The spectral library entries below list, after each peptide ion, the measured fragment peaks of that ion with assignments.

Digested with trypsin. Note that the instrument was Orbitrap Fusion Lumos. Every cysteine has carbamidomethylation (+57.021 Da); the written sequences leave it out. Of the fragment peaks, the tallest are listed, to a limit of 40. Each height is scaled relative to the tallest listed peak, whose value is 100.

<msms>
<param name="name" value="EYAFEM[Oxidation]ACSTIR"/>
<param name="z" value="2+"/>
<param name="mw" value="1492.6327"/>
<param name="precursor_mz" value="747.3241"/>
<mz>1492.749 1137.527 1130.499 1091.490 1066.500 1050.506 1031.481 993.467 983.423 979.489 919.424 911.448 901.418 893.432 882.416 854.375 790.384 765.369 738.358 725.355 707.345 689.355 636.311 559.281 476.280 318.144 293.111 276.165 265.118 247.107 228.134 217.082 201.123 189.087 185.165 178.246 175.119 147.112 136.076 129.100</mz>
<intensity>100 18 8 10 27 10 9 10 10 16 37 10 12 11 9 10 23 26 10 7 23 10 15 7 8 8 7 14 32 10 8 15 14 14 14 12 19 11 16 17</intensity>
<assignment>"" "y10-CH4SO" "y9" "" "y9-CH4SO" "" "" "" "y8" "" "y8-CH4SO" "" "" "" "" "y7" "y7-CH4SO" "" "" "" "y6" "" "y5" "" "y4" "" "b2" "" "a2" "" "" "" "" "" "" "" "y1" "" "imm(Y)" ""</assignment>
</msms>
Probability correct: 99%

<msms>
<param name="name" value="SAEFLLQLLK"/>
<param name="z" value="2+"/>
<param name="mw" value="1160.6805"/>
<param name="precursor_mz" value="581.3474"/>
<mz>1029.173 1003.612 950.493 874.575 821.429 727.505 614.428 613.160 484.316 410.163 373.281 355.233 339.140 288.119 272.173 261.155 260.196 249.122 242.149 229.119 201.123 201.086 195.834 187.455 178.246 159.076 147.113 143.767 132.710 130.086 129.102 126.164 120.080 119.518 110.071</mz>
<intensity>32 39 32 73 22 52 83 19 25 26 23 56 14 39 13 100 17 14 26 18 31 18 13 17 48 83 27 10 11 21 34 8 19 9 9</intensity>
<assignment>"" "y8" "" "y7" "" "y6" "y5" "" "y4-NH3" "" "y3" "int LLQ" "" "b3" "" "" "y2" "" "int LQ" "" "" "int AE" "" "" "" "b2" "y1" "" "" "y1-NH3" "y1-H2O" "" "imm(F)" "" ""</assignment>
</msms>
Probability correct: 99%